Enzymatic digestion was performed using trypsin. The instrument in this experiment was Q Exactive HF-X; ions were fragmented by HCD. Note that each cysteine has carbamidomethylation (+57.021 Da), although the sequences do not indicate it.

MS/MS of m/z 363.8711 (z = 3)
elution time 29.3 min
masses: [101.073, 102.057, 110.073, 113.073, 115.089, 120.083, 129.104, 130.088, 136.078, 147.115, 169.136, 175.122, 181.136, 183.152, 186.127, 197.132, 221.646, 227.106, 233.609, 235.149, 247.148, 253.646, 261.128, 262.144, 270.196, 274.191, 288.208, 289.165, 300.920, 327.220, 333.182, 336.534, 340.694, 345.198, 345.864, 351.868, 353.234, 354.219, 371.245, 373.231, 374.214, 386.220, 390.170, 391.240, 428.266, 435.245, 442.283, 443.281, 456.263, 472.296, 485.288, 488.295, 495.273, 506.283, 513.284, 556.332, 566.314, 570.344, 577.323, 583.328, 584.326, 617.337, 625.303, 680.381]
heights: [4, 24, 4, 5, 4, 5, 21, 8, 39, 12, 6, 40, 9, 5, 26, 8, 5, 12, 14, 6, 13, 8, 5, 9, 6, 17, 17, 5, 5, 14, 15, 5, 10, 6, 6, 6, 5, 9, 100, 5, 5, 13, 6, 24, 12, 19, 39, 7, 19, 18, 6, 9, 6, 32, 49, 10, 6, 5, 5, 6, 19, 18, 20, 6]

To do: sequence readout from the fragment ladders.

Precursor record: m/z 363.8711 | charge 3+ | neutral mass 1088.591 Da.

y ions: C-terminus first, starting mass water plus a proton (19.018):
y1 175.122: +156.104 = R
y2 288.208: +113.086 = L/I
y3 435.245: +147.037 = M(+15.99)
y4 506.283: +71.038 = A
y5 577.323: +71.040 = A
Subtracting the last y ion from MH+: 512.28 = an unresolved gap

With a proton (1.007) as the starting point, the b ladder from the N-terminus reads:
b2 270.196: +269.189 = a gap (could be L/I + R, in either order)
b3 327.220: +57.024 = G
b4 456.263: +129.043 = E
b5 513.284: +57.021 = G
b6 584.326: +71.042 = A

Combined: <gap 269.189>GEGAAM(ox)LR. These steps give only the mass of each gap. Any L could be I.

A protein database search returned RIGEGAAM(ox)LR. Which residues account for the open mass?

RI accounts for the 269.189 gap (calc. 269.185).
Whole peptide: calculated 1088.576 Da, measured 1088.591.

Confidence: firm, 98%
Peaks accounted for:
* 102.057 = imm E
* 175.122 = y1
* 221.646 = y4-CH4SO²⁺
* 253.646 = y4²⁺
* 270.196 = b2
* 288.208 = y2
* 289.165 = y5²⁺
* 327.220 = b3
* 428.266 = a4
* 435.245 = y3
* 442.283 = y4-CH4SO
* 456.263 = b4
* 485.288 = a5
* 495.273 = b5-H2O
* 506.283 = y4
* 513.284 = b5
* 556.332 = a6
* 566.314 = b6-H2O
* 570.344 = y6-CH4SO
* 577.323 = y5
* 584.326 = b6
Probable second peptide in the scan: KVYPETPVR, charge 3, m/z 363.55; its peaks: y2 274.191, y3 371.245, b3 391.240, y4 472.296, b4 488.295, b5 617.337